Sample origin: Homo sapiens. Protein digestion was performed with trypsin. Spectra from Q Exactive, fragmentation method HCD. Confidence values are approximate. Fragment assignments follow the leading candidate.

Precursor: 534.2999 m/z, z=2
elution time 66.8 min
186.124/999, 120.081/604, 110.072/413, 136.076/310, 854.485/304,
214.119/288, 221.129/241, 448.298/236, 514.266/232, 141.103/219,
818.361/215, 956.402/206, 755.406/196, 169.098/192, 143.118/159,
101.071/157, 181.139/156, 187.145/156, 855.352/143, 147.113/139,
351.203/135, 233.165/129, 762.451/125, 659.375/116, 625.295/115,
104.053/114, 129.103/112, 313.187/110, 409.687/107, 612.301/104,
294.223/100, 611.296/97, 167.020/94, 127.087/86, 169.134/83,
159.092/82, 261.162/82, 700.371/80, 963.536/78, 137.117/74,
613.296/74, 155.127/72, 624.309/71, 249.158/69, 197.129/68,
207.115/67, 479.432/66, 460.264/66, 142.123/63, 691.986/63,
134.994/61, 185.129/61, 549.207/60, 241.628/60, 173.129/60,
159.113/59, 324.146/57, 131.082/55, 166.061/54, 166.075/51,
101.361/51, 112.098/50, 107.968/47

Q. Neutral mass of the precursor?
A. Applying (m/z − 1.00728) × 2 yields 1066.585 Da.

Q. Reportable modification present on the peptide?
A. Negative.

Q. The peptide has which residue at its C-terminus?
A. Lysine (K).

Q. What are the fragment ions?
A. 147.11: y1 +K | 351.20: y3 +GF | 514.27: y4 +Y | 755.41: y6 +LQ | 854.49: y7 +V | 214.12: b2 +NV | 313.19: b3 +V | 129.10: y1-H2O | 625.30: y5-NH3 | 700.37: b6-NH3 | 186.12: a2 | 101.07: Imm-Q | 120.08: Imm-F | 136.08: Imm-Y

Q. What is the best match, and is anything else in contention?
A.
* NVVLQYGFK - 95%

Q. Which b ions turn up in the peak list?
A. b2 and b3.